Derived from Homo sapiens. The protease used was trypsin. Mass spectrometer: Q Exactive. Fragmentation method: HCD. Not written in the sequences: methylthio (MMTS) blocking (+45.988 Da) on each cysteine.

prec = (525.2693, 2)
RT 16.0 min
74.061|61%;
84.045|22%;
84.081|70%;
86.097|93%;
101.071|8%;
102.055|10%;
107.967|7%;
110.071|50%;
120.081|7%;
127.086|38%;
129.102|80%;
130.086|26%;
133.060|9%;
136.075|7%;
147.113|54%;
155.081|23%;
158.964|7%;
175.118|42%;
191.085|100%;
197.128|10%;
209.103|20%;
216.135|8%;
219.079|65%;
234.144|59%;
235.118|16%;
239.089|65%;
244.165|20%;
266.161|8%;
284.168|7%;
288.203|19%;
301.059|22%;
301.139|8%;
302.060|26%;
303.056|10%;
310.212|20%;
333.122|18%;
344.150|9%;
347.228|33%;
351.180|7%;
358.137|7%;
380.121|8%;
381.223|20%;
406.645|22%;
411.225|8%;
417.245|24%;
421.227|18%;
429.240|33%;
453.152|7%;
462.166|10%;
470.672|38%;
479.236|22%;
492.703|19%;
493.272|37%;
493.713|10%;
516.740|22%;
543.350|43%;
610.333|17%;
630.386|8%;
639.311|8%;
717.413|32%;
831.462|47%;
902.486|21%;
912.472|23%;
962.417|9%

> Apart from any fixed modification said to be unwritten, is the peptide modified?
Yes. The peptide carries the following: oxidation on M1.

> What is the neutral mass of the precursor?
Result 1048.524 Da; calc: (m/z − 1.00728) × 2.

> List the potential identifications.
  M(+15.99)ANSSPVLSK (99%)

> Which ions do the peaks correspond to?
84.081: imm(K-NH3); 86.097: imm(L/I); 129.102: y(1)-H2O+; 130.086: y(1)-NH3+; 147.113: y(1)+; 155.081: b(2)-CH4SO+; 191.085: a(2)+; 216.135: y(2)-H2O+; 219.079: b(2)+; 234.144: y(2)+; 310.212: PVL internal; 333.122: b(3)+; 347.228: y(3)+; 493.272: prec-CH4SO++; 543.350: y(5)+; 630.386: y(6)+; 639.311: b(7)-CH4SO+; 717.413: y(7)+; 831.462: y(8)+; 902.486: y(9)+

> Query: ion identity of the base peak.
m/z 191.085 is assigned as a(2)+, that is, the first 2 residues (MA), charge 1+, minus CO.

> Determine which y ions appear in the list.
y1, y2, y3, y5, y6, y7, y8 and y9.

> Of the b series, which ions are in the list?
b2 and b3.